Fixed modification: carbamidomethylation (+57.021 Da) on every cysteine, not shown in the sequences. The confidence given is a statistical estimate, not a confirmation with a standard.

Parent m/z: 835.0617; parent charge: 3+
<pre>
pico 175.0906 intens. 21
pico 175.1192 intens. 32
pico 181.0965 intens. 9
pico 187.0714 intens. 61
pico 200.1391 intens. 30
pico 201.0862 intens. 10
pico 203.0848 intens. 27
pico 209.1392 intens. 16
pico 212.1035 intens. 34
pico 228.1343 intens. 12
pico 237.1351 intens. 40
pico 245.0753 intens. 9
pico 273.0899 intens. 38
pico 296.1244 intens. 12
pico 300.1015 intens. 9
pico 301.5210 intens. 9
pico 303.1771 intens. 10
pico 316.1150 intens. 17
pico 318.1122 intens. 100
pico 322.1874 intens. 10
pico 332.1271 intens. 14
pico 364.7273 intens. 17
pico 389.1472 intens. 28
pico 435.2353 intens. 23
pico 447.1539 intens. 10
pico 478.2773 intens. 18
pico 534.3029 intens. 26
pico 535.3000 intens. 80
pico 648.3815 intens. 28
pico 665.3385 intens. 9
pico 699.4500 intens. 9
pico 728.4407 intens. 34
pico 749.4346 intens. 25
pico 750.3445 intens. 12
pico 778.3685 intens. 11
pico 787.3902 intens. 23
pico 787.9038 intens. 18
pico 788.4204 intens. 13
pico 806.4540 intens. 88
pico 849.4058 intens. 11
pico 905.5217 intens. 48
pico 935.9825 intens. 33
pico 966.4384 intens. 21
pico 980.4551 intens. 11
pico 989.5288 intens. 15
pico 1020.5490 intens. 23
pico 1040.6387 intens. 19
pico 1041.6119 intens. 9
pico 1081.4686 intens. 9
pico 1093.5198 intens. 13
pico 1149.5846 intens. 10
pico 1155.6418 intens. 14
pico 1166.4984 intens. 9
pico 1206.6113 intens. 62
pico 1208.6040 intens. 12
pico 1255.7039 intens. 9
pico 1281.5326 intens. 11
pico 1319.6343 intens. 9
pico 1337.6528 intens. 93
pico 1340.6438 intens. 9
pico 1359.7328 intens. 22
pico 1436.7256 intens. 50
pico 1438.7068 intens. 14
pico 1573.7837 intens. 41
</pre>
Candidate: DAMAEDPTVHVMGEDVGTLGGVFR
Certainty: 99%
Other possibilities: none in contention
Modifications: none
Monoisotopic mass: 2502.1519 Da
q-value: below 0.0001
Source protein: 3-methyl-2-oxobutanoate dehydrogenase (2-methylpropanoyl-transferring) (OGH68_18885, A0ABY6I8L4)
Residues: 21-44
Neutral mass: 2502.163 Da
Order not fixed by the main ion series: D1-A2, E5-D6, P7-V9, G21-V22
Explained peaks: b3 at 318.11, y13 at 1337.65, y8 at 806.45, y5 at 535.30, y12 at 1206.61, b2 at 187.07, y14 at 1436.73, y9 at 905.52, y15 at 1573.78, VH internal at 237.14, y18 2+ at 935.98, y1 at 175.12, y6 at 648.38, b4 at 389.15, AM internal at 203.08, PTVHV internal at 534.30, y7 at 749.43, y15 2+ at 787.39, y10 at 1020.55, PTVH internal at 435.24, AM-CO internal at 175.09, y4 at 478.28, AED internal at 316.12, VH-CO internal at 209.14, MAE internal at 332.13, y21 2+ at 1093.52, LGG internal at 228.13, y2 at 322.19, MAED internal at 447.15, AE internal at 201.09, y11 at 1149.58, y13-H2O at 1319.63, ED internal at 245.08, b3-H2O at 300.10

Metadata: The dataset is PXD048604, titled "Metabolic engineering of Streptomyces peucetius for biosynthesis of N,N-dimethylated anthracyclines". Species of origin: Streptomyces peucetius subsp. caesius. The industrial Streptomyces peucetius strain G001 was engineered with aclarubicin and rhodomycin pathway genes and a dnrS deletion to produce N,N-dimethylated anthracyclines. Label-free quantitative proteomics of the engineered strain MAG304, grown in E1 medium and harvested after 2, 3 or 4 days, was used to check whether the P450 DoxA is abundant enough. Enzymatic digestion was performed using trypsin. Instrument used: Q Exactive HF. Fragmentation used: HCD.